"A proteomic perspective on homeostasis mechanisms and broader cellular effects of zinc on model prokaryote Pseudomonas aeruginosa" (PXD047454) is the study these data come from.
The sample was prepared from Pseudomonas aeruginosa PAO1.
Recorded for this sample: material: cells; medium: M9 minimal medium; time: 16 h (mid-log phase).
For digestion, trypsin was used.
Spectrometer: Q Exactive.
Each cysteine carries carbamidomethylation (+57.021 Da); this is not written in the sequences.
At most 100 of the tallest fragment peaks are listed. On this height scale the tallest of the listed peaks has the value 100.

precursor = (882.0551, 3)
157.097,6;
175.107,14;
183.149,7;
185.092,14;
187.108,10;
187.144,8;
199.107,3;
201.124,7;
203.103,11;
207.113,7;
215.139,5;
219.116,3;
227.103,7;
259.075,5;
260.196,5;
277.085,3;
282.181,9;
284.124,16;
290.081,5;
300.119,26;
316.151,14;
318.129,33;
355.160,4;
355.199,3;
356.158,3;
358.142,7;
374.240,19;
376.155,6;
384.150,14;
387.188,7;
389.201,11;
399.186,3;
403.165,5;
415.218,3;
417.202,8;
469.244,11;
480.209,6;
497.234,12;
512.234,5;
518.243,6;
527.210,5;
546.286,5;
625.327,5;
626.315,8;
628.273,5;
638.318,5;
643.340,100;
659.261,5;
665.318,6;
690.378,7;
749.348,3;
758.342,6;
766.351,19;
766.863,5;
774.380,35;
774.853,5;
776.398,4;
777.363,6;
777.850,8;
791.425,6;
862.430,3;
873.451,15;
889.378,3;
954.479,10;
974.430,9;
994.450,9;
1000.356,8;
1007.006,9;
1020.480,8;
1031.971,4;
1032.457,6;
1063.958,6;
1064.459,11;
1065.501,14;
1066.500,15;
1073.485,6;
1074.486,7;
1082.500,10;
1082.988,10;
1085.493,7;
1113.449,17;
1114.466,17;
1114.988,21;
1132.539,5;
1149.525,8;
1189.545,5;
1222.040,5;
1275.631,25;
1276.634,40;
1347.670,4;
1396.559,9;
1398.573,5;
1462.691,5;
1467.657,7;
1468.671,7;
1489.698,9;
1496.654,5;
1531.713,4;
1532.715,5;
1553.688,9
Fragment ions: 260.196: y2 +IK | 374.240: y3 +N | 546.286: y5 +GD | 643.340: y6 +P | 774.380: y7 +M | 873.451: y8 +V | 1020.480: y9 +M[+15.9949] | 1149.525: y10 +E | 1531.713: y14 | 766.351: y14++ | 1063.958: y19++ | 1114.466: y20++ +T | 203.103: b2 +TT | 318.129: b3 +D | 417.202: b4 +V | 518.243: b5 +T | 1000.356: b9 | 1113.449: b10 +L | 1396.559: b13 +PEG | 625.327: y6-H2O | 626.315: y6-NH3 | 185.092: b2-H2O | 300.119: b3-H2O | 399.186: b4-H2O | 175.107: a2 | 389.201: a4 | 157.097: internal-GV | 199.107: internal-PE-CO | 201.124: internal-VT | 227.103: internal-PE | 259.075: internal-EM[+15.9949]-H2O | 277.085: internal-EM[+15.9949] | 284.124: internal-PEG | 316.151: internal-TDV | 358.142: internal-VEM[+15.9949]-H2O | 376.155: internal-VEM[+15.9949] | 384.150: internal-PGDN | 497.234: internal-PGDNI | 512.234: internal-PEGVE | 1064.459: y19++ iso1 | 1532.715: y14 iso1
Proposed sequence: TTDVTGNCELPEGVEM[+15.9949]VMPGDNIK with a sodium ion in place of a proton (+21.982 Da) (unlocalised) - 90%
Observed mass: 2643.143 Da